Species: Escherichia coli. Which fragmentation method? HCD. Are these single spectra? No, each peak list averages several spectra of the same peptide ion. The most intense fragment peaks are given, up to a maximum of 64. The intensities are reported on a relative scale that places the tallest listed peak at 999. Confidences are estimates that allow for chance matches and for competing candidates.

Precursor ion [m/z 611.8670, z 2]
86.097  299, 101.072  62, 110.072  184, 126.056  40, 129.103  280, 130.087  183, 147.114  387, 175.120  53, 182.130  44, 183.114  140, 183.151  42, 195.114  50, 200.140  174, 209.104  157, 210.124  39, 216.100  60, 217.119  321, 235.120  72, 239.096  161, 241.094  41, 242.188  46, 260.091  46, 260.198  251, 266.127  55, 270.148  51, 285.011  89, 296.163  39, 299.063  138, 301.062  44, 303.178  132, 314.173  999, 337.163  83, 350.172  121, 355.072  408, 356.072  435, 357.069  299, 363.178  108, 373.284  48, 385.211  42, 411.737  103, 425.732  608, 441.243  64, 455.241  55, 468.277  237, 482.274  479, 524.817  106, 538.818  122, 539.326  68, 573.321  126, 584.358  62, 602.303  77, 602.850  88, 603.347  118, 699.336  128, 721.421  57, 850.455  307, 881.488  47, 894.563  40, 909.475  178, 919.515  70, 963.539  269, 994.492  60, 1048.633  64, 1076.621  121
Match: AGSLVRHEIIK
Probability correct: 0.99
Alternative assignments: nothing close
Chemical formula: C54H95N17O15; Theoretical neutral mass: 1221.7194 Da; Share of listed intensity explained: 42%; Protein: Large ribosomal subunit protein bL17 (rplQ, P0AG44)
Marked peaks:
86.097  299 "imm. L/I", 101.072  62 "a2", 110.072  184 "imm. H", 126.056  40 "?", 129.103  280 "y1-H2O", 130.087  183 "y1-NH3", 147.114  387 "y1", 175.120  53 "?", 182.130  44 "?", 183.114  140 "?", 183.151  42 "?", 195.114  50 "?", 200.140  174 "?", 209.104  157 "?", 210.124  39 "?", 216.100  60 "b3", 217.119  321 "?", 235.120  72 "?", 239.096  161 "?", 241.094  41 "?", 242.188  46 "y2-H2O", 260.091  46 "?", 260.198  251 "y2", 266.127  55 "?", 270.148  51 "?", 285.011  89 "?", 296.163  39 "?", 299.063  138 "?", 301.062  44 "?", 303.178  132 "?", 314.173  999 "?", 337.163  83 "?", 350.172  121 "?", 355.072  408 "?", 356.072  435 "?", 357.069  299 "?", 363.178  108 "?", 373.284  48 "y3", 385.211  42 "?", 411.737  103 "?", 425.732  608 "b8²⁺", 441.243  64 "?", 455.241  55 "?", 468.277  237 "?", 482.274  479 "b9²⁺", 524.817  106 "?", 538.818  122 "b10²⁺", 539.326  68 "y9-NH3²⁺", 573.321  126 "?", 584.358  62 "b6", 602.303  77 "?", 602.850  88 "?", 603.347  118 "p-NH3²⁺", 699.336  128 "?", 721.421  57 "b7", 850.455  307 "b8", 881.488  47 "?", 894.563  40 "y7", 909.475  178 "?", 919.515  70 "?", 963.539  269 "b9", 994.492  60 "?", 1048.633  64 "a10", 1076.621  121 "b10"